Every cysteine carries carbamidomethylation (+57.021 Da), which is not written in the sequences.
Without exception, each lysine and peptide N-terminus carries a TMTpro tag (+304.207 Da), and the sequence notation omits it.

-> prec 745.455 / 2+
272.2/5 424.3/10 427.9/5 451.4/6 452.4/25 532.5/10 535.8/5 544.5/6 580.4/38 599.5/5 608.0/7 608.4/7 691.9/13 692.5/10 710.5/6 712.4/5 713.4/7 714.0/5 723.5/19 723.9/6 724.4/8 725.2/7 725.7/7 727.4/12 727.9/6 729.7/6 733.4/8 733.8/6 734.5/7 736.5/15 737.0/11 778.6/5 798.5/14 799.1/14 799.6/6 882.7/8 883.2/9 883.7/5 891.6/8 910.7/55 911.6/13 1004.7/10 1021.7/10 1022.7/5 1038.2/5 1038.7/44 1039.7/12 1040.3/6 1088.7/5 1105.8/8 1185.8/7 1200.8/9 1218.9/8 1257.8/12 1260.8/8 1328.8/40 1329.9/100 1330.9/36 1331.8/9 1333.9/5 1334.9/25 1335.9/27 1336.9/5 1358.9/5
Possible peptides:
1. FQPTLLTLPR (99%)
Molecular formula: C64[13C]7H117N15[15N]2O17
Intensity explained: 35%
Bonds covered: 7 of 9
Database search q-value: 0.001
Protein: Plasma protease C1 inhibitor (SERPING1, P05155)
Neutral mass: 1488.895 Da
Residues the ladder does not order: P3-T4, P9-R10
Fragment ions: 272.2: y2, 424.3: a1, 452.4: b1, 580.4: b2, 599.5: y5, 736.5: parent-18^2+, 778.6: b4, 891.6: b5, 910.7: y8, 911.6: y8 M+1, 1004.7: b6, 1021.7: y9-17, 1022.7: y9-17 M+1, 1038.7: y9, 1039.7: y9 M+1, 1088.7: b7-17, 1105.8: b7, 1200.8: b8-18, 1218.9: b8

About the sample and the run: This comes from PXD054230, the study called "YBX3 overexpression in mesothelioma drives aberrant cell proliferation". Species of origin: Homo sapiens. Enzyme: trypsin. How were the spectra acquired? On Orbitrap Fusion Lumos, using CID. Expect fragment mass errors of up to 0.5 m/z.